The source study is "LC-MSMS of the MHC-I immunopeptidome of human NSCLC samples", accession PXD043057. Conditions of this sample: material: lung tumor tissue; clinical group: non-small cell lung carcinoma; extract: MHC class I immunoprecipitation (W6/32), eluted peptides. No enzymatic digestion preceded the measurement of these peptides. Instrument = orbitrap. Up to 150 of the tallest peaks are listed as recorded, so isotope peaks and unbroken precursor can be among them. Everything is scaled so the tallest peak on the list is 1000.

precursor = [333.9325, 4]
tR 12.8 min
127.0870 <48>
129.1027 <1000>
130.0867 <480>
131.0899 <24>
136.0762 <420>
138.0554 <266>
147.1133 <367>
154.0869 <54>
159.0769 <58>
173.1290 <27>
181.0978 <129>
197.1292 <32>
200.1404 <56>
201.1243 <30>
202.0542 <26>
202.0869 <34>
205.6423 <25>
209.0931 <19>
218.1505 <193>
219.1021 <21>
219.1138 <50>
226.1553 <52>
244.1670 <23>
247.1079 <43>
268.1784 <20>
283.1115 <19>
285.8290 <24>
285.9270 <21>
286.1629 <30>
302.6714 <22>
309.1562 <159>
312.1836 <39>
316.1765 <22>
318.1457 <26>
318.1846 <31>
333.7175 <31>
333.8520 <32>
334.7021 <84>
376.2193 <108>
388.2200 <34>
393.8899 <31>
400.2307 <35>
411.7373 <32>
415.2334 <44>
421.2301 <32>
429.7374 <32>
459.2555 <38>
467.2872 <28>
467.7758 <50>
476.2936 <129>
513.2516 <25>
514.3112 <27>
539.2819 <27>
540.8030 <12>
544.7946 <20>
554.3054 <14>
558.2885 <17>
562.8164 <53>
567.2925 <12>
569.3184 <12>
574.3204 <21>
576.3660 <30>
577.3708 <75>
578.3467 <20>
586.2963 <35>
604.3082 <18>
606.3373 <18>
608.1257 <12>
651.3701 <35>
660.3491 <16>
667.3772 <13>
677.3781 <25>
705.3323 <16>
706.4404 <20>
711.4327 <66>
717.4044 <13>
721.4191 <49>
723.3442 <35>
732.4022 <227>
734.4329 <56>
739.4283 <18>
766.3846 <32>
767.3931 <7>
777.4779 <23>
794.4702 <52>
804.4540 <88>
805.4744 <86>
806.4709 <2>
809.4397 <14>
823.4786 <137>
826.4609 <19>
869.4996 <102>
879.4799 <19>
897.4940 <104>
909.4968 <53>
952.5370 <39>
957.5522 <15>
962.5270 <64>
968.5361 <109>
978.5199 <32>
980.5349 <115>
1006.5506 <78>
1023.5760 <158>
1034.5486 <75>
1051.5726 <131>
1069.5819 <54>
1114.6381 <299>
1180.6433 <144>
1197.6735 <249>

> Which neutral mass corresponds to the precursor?
Neutral mass: 1331.701 Da; formula: (m/z − 1.00728) × 4.

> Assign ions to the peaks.
| m/z | ion |
|---|---|
| 129.10 | y1-H2O+ |
| 130.09 | y1-NH3+ |
| 136.08 | imm Y |
| 147.11 | y1+ |
| 1114.64 | y9+ |
| 1197.67 | y10-CH4SO+ |
| 218.15 | y2+ |
| 823.48 | y7+ |
| 1051.57 | b9-CH4SO+ |
| 476.29 | y8++ |
| 980.53 | b8-CH4SO+ |
| 376.22 | y4+ |
| 805.47 | y7-H2O+ |
| 200.14 | y2-H2O+ |
| 467.78 | y8-NH3++ |
| 247.11 | b4-NH3++ |
| 421.23 | y10+++ |
| 576.37 | int YKRK |
| 201.12 | y2-NH3+ |
| 467.29 | y8-H2O++ |
| 539.28 | y5+ |
| 318.15 | b3-CH4SO+ |
| 131.09 | y1-NH3+ isotope |
| 316.18 | y10++++ |
| 558.29 | b9++ |
| 667.38 | y6+ |
| 806.47 | y7-H2O+ isotope |

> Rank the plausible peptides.
AM(+15.99)YKRKYSAAK
Probability correct: 99%